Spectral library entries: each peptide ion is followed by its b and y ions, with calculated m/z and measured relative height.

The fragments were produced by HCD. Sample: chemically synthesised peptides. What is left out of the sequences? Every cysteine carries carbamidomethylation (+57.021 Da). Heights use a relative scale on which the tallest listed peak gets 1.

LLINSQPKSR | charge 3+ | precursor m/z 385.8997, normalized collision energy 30
175.119  0.11 (y1); 227.175  0.29 (b2); 244.153  0.03 (y4++); 308.182  0.01 (y5++); 340.259  0.01 (b3);
351.698  0.07 (y6++); 390.246  0.04 (y3); 408.720  0.24 (y7++); 454.302  0.01 (b4); 465.262  0.23 (y8++);
487.299  1.00 (y4); 521.804  0.09 (y9++); 541.334  0.01 (b5); 615.357  0.11 (y5); 702.389  0.43 (y6);
816.432  0.46 (y7); 929.516  0.02 (y8)

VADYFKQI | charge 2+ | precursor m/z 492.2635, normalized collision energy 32
132.102  0.38 (y1); 171.113  1.00 (b2); 260.160  0.20 (y2); 286.140  0.36 (b3); 388.255  0.45 (y3);
449.203  0.03 (b4); 535.324  0.20 (y4); 596.271  0.04 (b5); 698.387  0.13 (y5); 852.425  0.12 (b7);
884.451  0.27 (y7)

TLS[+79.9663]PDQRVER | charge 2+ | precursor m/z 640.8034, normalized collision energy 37
175.119  0.43 (y1); 215.139  0.06 (b2); 304.162  0.04 (y2); 344.198  1.00 (y5++); 401.712  0.02 (y6++);
403.230  0.09 (y3); 450.238  0.53 (y7++); 687.390  0.08 (y5); 802.417  0.03 (y6); 899.469  0.10 (y7)

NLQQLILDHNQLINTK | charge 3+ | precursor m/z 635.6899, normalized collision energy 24
147.113  0.01 (y1); 228.134  0.40 (b2); 248.160  0.03 (y2); 356.193  0.20 (b3); 362.203  0.07 (y3);
475.287  0.04 (y4); 484.251  0.04 (b4); 484.270  0.04 (y8++); 541.783  0.10 (y9++); 588.372  0.03 (y5);
595.320  0.03 (b10++); 597.336  0.07 (b5); 598.325  0.35 (y10++); 654.867  0.32 (y11++); 659.349  0.01 (b11++);
710.420  0.03 (b6); 711.409  0.38 (y12++); 716.430  0.01 (y6); 775.438  0.61 (y13++); 830.473  0.19 (y7);
839.468  1.00 (y14++); 896.010  0.03 (y15++); 967.532  0.02 (y8); 1082.559  0.02 (y9); 1195.643  0.02 (y10)